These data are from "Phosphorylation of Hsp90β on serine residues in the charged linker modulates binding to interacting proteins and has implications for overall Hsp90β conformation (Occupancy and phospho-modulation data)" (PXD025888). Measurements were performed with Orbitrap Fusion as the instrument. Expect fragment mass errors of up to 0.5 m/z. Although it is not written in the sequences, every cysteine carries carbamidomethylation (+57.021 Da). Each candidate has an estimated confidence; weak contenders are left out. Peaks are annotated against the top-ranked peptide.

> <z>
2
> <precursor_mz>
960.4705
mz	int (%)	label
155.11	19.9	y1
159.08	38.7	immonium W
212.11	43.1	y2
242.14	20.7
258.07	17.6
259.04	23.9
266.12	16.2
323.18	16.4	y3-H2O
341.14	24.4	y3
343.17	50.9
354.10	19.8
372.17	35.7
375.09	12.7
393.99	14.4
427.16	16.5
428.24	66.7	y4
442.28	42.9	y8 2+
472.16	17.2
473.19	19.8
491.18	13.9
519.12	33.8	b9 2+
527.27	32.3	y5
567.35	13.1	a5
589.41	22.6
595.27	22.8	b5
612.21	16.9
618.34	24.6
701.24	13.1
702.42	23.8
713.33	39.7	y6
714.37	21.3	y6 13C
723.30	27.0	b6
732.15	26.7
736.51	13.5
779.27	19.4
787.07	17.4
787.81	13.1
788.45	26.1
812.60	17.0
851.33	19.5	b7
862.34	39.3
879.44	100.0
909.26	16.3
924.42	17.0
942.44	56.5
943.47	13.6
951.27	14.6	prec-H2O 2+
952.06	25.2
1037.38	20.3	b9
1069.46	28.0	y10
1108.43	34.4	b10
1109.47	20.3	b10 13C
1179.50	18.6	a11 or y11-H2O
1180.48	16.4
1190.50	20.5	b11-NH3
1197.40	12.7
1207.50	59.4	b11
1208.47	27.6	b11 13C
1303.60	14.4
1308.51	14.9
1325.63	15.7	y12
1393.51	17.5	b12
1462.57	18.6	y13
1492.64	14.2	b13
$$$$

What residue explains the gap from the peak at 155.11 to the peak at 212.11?
Observed difference: 57.00. Matching residue: glycine (G). Residue mass: 57.02.

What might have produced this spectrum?
DTIQHQQGEAVWVSEGK[Label:13C(6)15N(2)], 0.99

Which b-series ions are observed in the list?
b5, b6, b7, b9, b10, b11, b12 and b13.

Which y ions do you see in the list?
y1, y2, y3, y4, y5, y6, y8, y10, y12 and y13.

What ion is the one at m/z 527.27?
The peak at m/z 527.27 is the ion y5, which here means the last 5 residues (VSEGK), charge 1+.

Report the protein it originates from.
Tight junction protein 2 (TJP2, Q9UDY2), residues 873 to 889.